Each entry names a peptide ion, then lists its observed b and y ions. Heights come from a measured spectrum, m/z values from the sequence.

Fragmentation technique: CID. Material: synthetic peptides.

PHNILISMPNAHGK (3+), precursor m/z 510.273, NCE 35
147.113 [0.020] (y1)
171.100 [0.016] (y3^2)
175.085 [0.038] (b3^2)
204.134 [0.028] (y2)
206.619 [0.006] (y4^2)
235.119 [0.105] (b2)
288.169 [0.052] (b5^2)
312.167 [0.376] (y6^2)
341.193 [0.045] (y3)
344.711 [0.054] (b6^2)
349.162 [0.027] (b3)
377.687 [0.114] (y7^2)
388.227 [0.123] (b7^2)
412.230 [0.053] (y4)
421.203 [0.155] (y8^2)
462.246 [0.121] (b4)
477.745 [0.154] (y9^2)
526.273 [0.062] (y5)
534.287 [0.058] (y10^2)
559.295 [0.051] (b10^2)
575.330 [0.262] (b5)
623.326 [1.000] (y6)
647.850 [0.158] (y12^2)
663.343 [0.129] (b12^2)
688.414 [0.186] (b6)
691.854 [0.090] (b13^2)
716.380 [0.177] (y13^2)
754.366 [0.099] (y7)
775.446 [0.290] (b7)
841.398 [0.219] (y8)
906.487 [0.076] (b8)
954.483 [0.028] (y9)
1067.567 [0.009] (y10)

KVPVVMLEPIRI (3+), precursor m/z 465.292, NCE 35
132.102 [0.001] (y1)
201.147 [0.001] (y3^2)
228.171 [0.025] (b2)
249.674 [0.228] (y4^2)
262.184 [0.004] (b5^2)
288.203 [0.043] (y2)
314.195 [0.022] (y5^2)
325.223 [0.002] (b3)
327.704 [0.073] (b6^2)
370.737 [0.106] (y6^2)
384.246 [0.298] (b7^2)
401.287 [0.029] (y3)
424.292 [0.030] (b4)
436.257 [0.090] (y7^2)
448.767 [0.838] (b8^2)
485.791 [0.006] (y8^2)
498.340 [1.000] (y4)
523.360 [0.150] (b5)
553.836 [0.012] (b10^2)
583.852 [0.034] (y10^2)
627.382 [0.252] (y5)
631.886 [0.043] (b11^2)
633.386 [0.012] (y11^2)
654.401 [0.272] (b6)
740.466 [0.061] (y6)
767.485 [0.067] (b7)
871.507 [0.008] (y7)
896.527 [0.071] (b8)
970.575 [0.001] (y8)
993.580 [0.001] (b9)

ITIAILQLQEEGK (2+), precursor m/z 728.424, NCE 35
204.134 [0.012] (y2)
215.139 [0.011] (b2)
328.223 [0.026] (b3)
333.177 [0.127] (y3)
352.185 [0.001] (y6^2)
399.260 [0.259] (b4)
416.214 [0.009] (y7^2)
462.219 [0.574] (y4)
512.344 [0.330] (b5)
529.298 [0.011] (y9^2)
564.817 [0.016] (y10^2)
590.278 [0.548] (y5)
621.359 [0.286] (y11^2)
625.428 [0.285] (b6)
671.882 [0.039] (y12^2)
703.362 [0.501] (y6)
753.487 [0.225] (b7)
831.421 [0.776] (y7)
866.571 [0.370] (b8)
944.505 [1.000] (y8)
994.630 [0.440] (b9)
1057.589 [0.372] (y9)
1123.672 [0.186] (b10)
1128.626 [0.273] (y10)
1241.710 [0.094] (y11)
1252.715 [0.260] (b11)
1309.736 [0.086] (b12)

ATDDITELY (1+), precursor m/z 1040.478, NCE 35
295.165 [0.003] (y2)
403.146 [0.026] (b4)
424.208 [0.005] (y3)
516.230 [0.090] (b5)
525.255 [0.025] (y4)
617.278 [0.048] (b6)
638.340 [0.011] (y5)
746.320 [0.311] (b7)
753.367 [0.008] (y6)
859.404 [1.000] (b8)
868.393 [0.003] (y7)
969.441 [0.001] (y8)

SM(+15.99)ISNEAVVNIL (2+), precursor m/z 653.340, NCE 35
235.075 [0.038] (b2)
245.186 [0.150] (y2)
348.159 [0.079] (b3)
359.229 [0.358] (y3)
435.191 [0.066] (b4)
458.297 [1.000] (y4)
549.234 [0.102] (b5)
557.366 [0.260] (y5)
628.403 [0.238] (y6)
678.276 [0.159] (b6)
749.313 [0.199] (b7)
757.445 [0.178] (y7)
848.382 [0.815] (b8)
871.488 [0.054] (y8)
947.450 [0.925] (b9)
958.520 [0.095] (y9)
1061.493 [0.638] (b10)
1071.604 [0.018] (y10)
1174.577 [0.104] (b11)
1218.640 [0.001] (y11)

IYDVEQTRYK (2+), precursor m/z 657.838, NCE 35
277.155 [0.155] (b2)
310.176 [0.142] (y2)
348.195 [0.027] (y5^2)
392.182 [0.598] (b3)
412.717 [0.050] (y6^2)
462.251 [0.547] (y7^2)
466.277 [0.216] (y3)
491.250 [0.079] (b4)
503.254 [0.075] (b8^2)
519.764 [0.985] (y8^2)
567.325 [0.456] (y4)
601.296 [0.954] (y9^2)
620.293 [0.119] (b5)
695.383 [0.689] (y5)
748.351 [0.039] (b6)
824.426 [1.000] (y6)
849.399 [0.036] (b7)
923.495 [0.551] (y7)
1005.500 [0.387] (b8)
1038.521 [0.983] (y8)
1168.563 [0.261] (b9)
1201.585 [0.071] (y9)

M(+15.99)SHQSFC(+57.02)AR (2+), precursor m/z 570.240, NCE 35
175.119 [0.117] (y1)
235.075 [0.088] (b2)
246.156 [0.074] (y2)
277.131 [0.084] (y4^2)
294.116 [0.008] (b5^2)
367.650 [0.011] (b6^2)
372.134 [0.177] (b3)
406.187 [0.117] (y3)
447.665 [0.393] (b7^2)
453.206 [0.892] (y7^2)
483.184 [0.221] (b8^2)
496.722 [0.438] (y8^2)
500.192 [0.187] (b4)
587.224 [0.087] (b5)
640.287 [0.447] (y5)
734.293 [0.138] (b6)
768.346 [1.000] (y6)
894.323 [0.135] (b7)
905.405 [0.301] (y7)
965.360 [0.076] (b8)
992.437 [0.224] (y8)

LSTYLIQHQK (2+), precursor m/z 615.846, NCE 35
201.123 [0.024] (b2)
275.171 [0.128] (y2)
302.171 [0.030] (b3)
327.190 [0.012] (y5^2)
383.732 [0.023] (y6^2)
412.230 [0.417] (y3)
465.234 [0.434] (b4)
465.264 [0.434] (y7^2)
515.788 [1.000] (y8^2)
540.289 [0.539] (y4)
559.304 [0.615] (y9^2)
578.318 [0.248] (b5)
653.373 [0.823] (y5)
691.403 [0.136] (b6)
766.457 [0.715] (y6)
819.461 [0.086] (b7)
929.520 [0.483] (y7)
956.520 [0.375] (b8)
1030.568 [0.157] (y8)
1084.579 [0.205] (b9)
1117.600 [0.036] (y9)

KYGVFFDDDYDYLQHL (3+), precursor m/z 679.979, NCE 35
199.113 [0.004] (y3^2)
255.655 [0.008] (y4^2)
269.161 [0.244] (y2)
292.166 [0.032] (b2)
298.166 [0.010] (b5^2)
337.187 [0.134] (y5^2)
349.187 [0.012] (b3)
371.700 [0.021] (b6^2)
394.701 [0.088] (y6^2)
397.219 [0.291] (y3)
429.213 [0.036] (b7^2)
448.255 [0.390] (b4)
476.232 [0.294] (y7^2)
486.727 [0.070] (b8^2)
510.303 [0.861] (y4)
544.240 [0.223] (b9^2)
591.259 [0.189] (y9^2)
595.324 [0.321] (b5)
625.772 [0.262] (b10^2)
648.773 [0.238] (y10^2)
673.367 [0.373] (y5)
683.285 [0.022] (b11^2)
722.307 [0.153] (y11^2)
742.392 [0.284] (b6)
764.817 [0.313] (b12^2)
788.394 [1.000] (y6)
795.841 [0.304] (y12^2)
821.359 [0.313] (b13^2)
845.375 [0.043] (y13^2)
857.419 [0.139] (b7)
873.886 [0.052] (y14^2)
885.388 [0.374] (b14^2)
951.457 [0.183] (y7)
953.918 [0.359] (b15^2)
955.418 [0.162] (y15^2)
972.446 [0.084] (b8)
1066.484 [0.052] (y8)
1087.473 [0.222] (b9)
1181.511 [0.025] (y9)
1250.536 [0.065] (b10)
1296.538 [0.020] (y10)
1365.563 [0.085] (b11)
1443.606 [0.002] (y11)
1528.627 [0.009] (b12)
1590.675 [0.001] (y12)
1641.711 [0.011] (b13)
1769.769 [0.001] (b14)

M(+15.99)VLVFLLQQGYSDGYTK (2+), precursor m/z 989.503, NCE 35
360.195 [0.176] (b3)
411.224 [0.037] (y3)
459.264 [0.144] (b4)
468.245 [0.164] (y4)
583.272 [0.161] (y5)
606.332 [0.115] (b5)
630.299 [0.019] (y11^2)
670.304 [0.482] (y6)
719.416 [0.334] (b6)
760.375 [0.026] (y13^2)
809.909 [0.014] (y14^2)
832.500 [0.524] (b7)
833.368 [0.452] (y7)
866.451 [0.105] (y15^2)
890.389 [1.000] (y8)
915.985 [0.025] (y16^2)
960.559 [0.559] (b8)
1018.448 [0.516] (y9)
1088.617 [0.503] (b9)
1145.639 [0.199] (b10)
1146.506 [0.728] (y10)
1259.590 [0.593] (y11)
1308.702 [0.390] (b11)
1372.674 [0.316] (y12)
1395.734 [0.125] (b12)
1510.761 [0.127] (b13)
1519.743 [0.554] (y13)
1567.782 [0.049] (b14)
1618.811 [0.177] (y14)
1730.846 [0.182] (b15)
1731.895 [0.122] (y15)
1830.964 [0.008] (y16)
1831.894 [0.068] (b16)

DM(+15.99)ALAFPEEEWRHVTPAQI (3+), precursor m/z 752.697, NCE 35
260.160 [0.006] (y2)
263.070 [0.084] (b2)
331.198 [0.005] (y3)
334.107 [0.165] (b3)
383.216 [0.004] (y7^2)
428.250 [0.060] (y4)
447.191 [0.082] (b4)
461.267 [0.001] (y8^2)
518.228 [0.076] (b5)
529.298 [0.045] (y5)
554.307 [0.004] (y9^2)
618.828 [0.009] (y10^2)
628.366 [0.007] (y6)
665.296 [0.048] (b6)
683.349 [0.013] (y11^2)
762.349 [0.002] (b7)
765.425 [0.009] (y7)
796.397 [0.312] (y13^2)
814.862 [0.007] (b13^2)
864.396 [0.056] (b14^2)
869.931 [0.707] (y14^2)
891.392 [0.008] (b8)
905.450 [0.543] (y15^2)
914.920 [0.137] (b15^2)
921.526 [0.008] (y8)
961.992 [0.551] (y16^2)
963.446 [0.196] (b16^2)
997.510 [1.000] (y17^2)
1020.434 [0.004] (b9)
1062.994 [0.248] (b18^2)
1107.606 [0.005] (y9)
1149.477 [0.003] (b10)
1236.648 [0.003] (y10)
1335.556 [0.001] (b11)
1365.691 [0.002] (y11)
1491.657 [0.001] (b12)
1494.734 [0.001] (y12)
1591.786 [0.002] (y13)
1628.716 [0.001] (b13)
1727.785 [0.001] (b14)